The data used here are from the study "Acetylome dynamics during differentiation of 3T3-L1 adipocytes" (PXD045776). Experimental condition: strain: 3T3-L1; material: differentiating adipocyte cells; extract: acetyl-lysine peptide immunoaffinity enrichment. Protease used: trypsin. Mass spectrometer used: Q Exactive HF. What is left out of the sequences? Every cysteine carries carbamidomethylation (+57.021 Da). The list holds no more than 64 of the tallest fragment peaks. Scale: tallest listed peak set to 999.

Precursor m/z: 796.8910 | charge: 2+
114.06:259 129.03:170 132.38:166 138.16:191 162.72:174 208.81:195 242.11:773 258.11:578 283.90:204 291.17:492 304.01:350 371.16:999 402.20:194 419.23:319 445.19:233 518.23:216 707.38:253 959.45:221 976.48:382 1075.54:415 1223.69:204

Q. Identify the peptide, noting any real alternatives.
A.
- (+42.01)-AQEFVNCK(+42.01)IQSGK, 99%

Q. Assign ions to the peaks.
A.
b1	114.06
b2	242.11
QE internal	258.11
y3	291.17
b3	371.16
y4-NH3	402.20
y4	419.23
NCK(+42.01) internal	445.19
b4	518.23
y8-NH3	959.45
y8	976.48
y9	1075.54

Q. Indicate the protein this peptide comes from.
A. Glutaredoxin-1 (Glrx, Q9QUH0), residues 2 to 14 (other genes whose proteins hold it: 1).

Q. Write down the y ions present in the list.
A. y3, y4, y8 and y9.